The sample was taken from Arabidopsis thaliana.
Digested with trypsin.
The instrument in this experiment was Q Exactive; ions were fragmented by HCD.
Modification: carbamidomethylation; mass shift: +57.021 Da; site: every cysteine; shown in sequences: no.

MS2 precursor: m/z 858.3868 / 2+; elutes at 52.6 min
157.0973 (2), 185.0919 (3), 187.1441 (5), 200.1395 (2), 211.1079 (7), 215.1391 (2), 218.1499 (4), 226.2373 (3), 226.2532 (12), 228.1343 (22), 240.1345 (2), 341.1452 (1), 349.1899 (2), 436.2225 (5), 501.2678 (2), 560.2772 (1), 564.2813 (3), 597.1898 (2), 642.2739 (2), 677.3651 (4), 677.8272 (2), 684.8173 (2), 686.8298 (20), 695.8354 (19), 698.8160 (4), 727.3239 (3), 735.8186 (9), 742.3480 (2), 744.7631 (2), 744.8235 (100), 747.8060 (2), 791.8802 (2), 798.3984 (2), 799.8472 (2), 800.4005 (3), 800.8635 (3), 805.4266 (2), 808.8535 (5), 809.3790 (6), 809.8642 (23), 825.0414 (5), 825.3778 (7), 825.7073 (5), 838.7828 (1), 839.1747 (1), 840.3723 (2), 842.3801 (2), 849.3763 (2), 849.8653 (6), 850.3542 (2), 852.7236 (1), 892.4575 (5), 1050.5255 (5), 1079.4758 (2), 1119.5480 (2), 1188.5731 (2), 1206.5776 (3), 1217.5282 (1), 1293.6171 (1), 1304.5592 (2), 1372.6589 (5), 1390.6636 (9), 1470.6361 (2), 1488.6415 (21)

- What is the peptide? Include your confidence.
  VQPSSS(ph)GTSQLQSMAK [firm, 98%]

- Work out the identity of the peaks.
  157.0973 int PS-CO, 185.0919 int PS, 200.1395 a2, 211.1079 b2-NH3, 218.1499 y2, 228.1343 b2, 349.1899 y3, 436.2225 y4, 560.2772 y11-H3PO4++, 564.2813 y5, 597.1898 int PSSS(ph)GT, 677.3651 y6, 695.8354 y14-H3PO4++, 735.8186 y14-H2O++, 744.8235 y14++, 799.8472 y15-H2O++, 805.4266 y7, 808.8535 y15++, 849.3763 prec-H2O++, 892.4575 y8, 1050.5255 y10, 1119.5480 y11-H3PO4, 1206.5776 y12-H3PO4, 1217.5282 y11, 1293.6171 y13-H3PO4, 1304.5592 y12, 1390.6636 y14-H3PO4, 1470.6361 y14-H2O, 1488.6415 y14

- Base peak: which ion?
  The peak at m/z 744.8235 is y14++: the last 14 residues (PSSSGTSQLQSMAK), charge 2+.

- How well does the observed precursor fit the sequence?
  The theoretical value, m/z 858.3871, yields a relative error of -0.4 ppm.